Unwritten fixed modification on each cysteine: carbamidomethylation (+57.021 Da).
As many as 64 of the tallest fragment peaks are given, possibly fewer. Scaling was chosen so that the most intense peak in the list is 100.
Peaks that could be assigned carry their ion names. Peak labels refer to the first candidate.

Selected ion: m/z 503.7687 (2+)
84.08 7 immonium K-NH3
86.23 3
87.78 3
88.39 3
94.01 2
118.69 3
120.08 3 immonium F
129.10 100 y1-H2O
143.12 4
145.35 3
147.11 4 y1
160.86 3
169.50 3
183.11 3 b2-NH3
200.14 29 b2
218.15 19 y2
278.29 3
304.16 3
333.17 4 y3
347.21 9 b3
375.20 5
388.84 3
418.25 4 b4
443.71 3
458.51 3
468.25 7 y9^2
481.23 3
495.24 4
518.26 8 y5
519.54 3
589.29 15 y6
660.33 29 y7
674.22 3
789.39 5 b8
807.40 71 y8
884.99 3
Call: AKFAANADAK (firm)
Modified residues: none | Theoretical neutral mass: 1005.5243 Da | Explained intensity: 83% | Measured neutral mass: 1005.523 Da | Order not fixed by the main ion series: N6-A7

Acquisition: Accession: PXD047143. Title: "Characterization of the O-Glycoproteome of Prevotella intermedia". In terms of species, the sample is from Prevotella intermedia ATCC 25611 = DSM 20706. Recorded for this sample: strain: ATCC 25611. Proteins were cut into peptides with trypsin. Measurements were performed with Orbitrap Fusion Lumos as the instrument.